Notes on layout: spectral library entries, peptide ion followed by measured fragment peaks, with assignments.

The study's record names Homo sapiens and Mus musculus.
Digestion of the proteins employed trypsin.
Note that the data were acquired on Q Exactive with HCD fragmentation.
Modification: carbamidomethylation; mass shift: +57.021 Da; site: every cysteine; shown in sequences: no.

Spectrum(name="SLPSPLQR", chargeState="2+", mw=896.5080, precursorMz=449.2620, ions=[(86.097, 1000, "immonium L/I"), (129.102, 660), (84.081, 639), (223.108, 624), (70.066, 553, "immonium P"), (173.129, 523, "a2"), (697.399, 397, "y6"), (513.315, 356, "y4"), (349.203, 352, "y6^2"), (72.082, 327), (136.076, 261), (646.331, 252), (185.092, 227), (120.081, 225), (547.262, 221), (175.119, 212, "y1"), (251.103, 187), (147.113, 186), (600.346, 160, "y5"), (257.161, 145, "y4^2"), (157.097, 143), (130.086, 136), (633.361, 135), (201.123, 115, "b2"), (199.180, 110), (84.045, 108, "immonium Q-NH3"), (68.899, 106), (207.112, 98), (87.056, 92), (110.072, 89), (476.228, 82), (227.103, 75), (260.197, 72), (102.055, 67), (101.072, 57, "immonium Q"), (131.082, 56), (157.134, 56), (317.184, 54), (187.145, 47), (197.165, 44), (374.171, 43), (74.061, 43), (68.903, 40), (362.028, 39), (235.108, 39), (230.150, 37), (215.140, 37), (159.092, 37), (361.025, 36), (227.176, 36), (185.128, 31), (143.118, 24), (487.257, 23), (552.821, 23), (430.233, 23), (662.363, 22), (199.108, 21), (610.332, 21), (350.167, 19), (83.061, 19), (117.066, 19), (407.266, 19), (271.182, 19), (300.679, 18, "y5^2")])
How sure: probable

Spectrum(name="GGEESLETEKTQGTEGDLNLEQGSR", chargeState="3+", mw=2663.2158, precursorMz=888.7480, ions=[(890.513, 1000), (1088.534, 60, "y10"), (803.402, 58, "y7"), (870.427, 48), (1375.653, 39, "y13"), (916.494, 38, "y8"), (1046.494, 35, "y19^2"), (576.272, 35, "y5"), (244.093, 35, "b3"), (1146.542, 33, "y21^2"), (689.358, 32, "y6"), (447.232, 31, "y4"), (1217.581, 27, "y11"), (926.444, 26), (917.482, 26), (981.970, 25, "y18^2"), (259.092, 24), (815.379, 22), (983.446, 22), (841.575, 22), (790.232, 21), (1031.510, 20, "y9"), (639.326, 20), (1604.740, 19, "y15"), (201.123, 19), (1176.498, 19), (825.376, 18), (1386.700, 18), (708.299, 18), (791.759, 18), (745.870, 18), (1347.588, 18), (1003.527, 18), (280.140, 18), (839.400, 18), (775.333, 17), (373.135, 17, "b4"), (951.964, 17), (793.677, 17), (319.172, 17, "y3"), (1068.503, 17), (882.423, 16), (777.693, 16), (772.060, 16), (1037.992, 16, "y19-NH3^2"), (845.442, 16), (973.463, 15, "y18-NH3^2"), (1183.545, 15), (845.645, 15), (841.102, 15), (768.364, 14), (1138.033, 14, "y21-NH3^2"), (931.451, 14, "y17^2"), (1103.042, 14, "y20^2"), (826.409, 13)])
How sure: secure